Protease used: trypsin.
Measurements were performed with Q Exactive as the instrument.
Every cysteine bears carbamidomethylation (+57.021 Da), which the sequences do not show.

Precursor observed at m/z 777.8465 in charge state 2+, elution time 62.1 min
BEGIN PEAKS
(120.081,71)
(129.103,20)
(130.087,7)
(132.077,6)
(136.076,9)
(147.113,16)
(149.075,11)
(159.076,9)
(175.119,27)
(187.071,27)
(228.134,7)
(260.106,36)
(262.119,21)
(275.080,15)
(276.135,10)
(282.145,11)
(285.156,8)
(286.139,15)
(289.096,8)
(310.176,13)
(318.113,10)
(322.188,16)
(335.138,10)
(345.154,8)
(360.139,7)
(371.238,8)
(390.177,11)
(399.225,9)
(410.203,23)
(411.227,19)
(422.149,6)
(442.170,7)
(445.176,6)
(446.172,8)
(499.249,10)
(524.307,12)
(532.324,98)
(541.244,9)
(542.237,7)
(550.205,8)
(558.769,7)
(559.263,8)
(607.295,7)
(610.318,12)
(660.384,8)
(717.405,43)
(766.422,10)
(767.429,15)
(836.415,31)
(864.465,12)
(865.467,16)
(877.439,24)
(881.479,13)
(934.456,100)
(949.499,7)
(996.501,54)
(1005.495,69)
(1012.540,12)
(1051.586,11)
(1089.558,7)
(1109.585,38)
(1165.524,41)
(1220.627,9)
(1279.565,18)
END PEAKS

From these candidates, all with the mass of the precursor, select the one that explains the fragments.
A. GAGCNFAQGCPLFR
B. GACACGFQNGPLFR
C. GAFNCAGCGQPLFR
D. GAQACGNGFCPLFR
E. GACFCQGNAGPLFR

C - GAFNCAGCGQPLFR.

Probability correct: 99%
Fragment annotation: {"175.12": "y1", "322.19": "y2", "532.32": "y4", "660.38": "y5", "717.41": "y6", "877.44": "y7", "934.46": "y8", "1005.50": "y9", "1165.52": "y10", "1279.57": "y11", "276.14": "b3", "390.18": "b4", "550.21": "b5", "262.12": "int FN", "275.08": "int NC", "289.10": "int CAG", "422.15": "int FNC", "120.08": "immonium F"}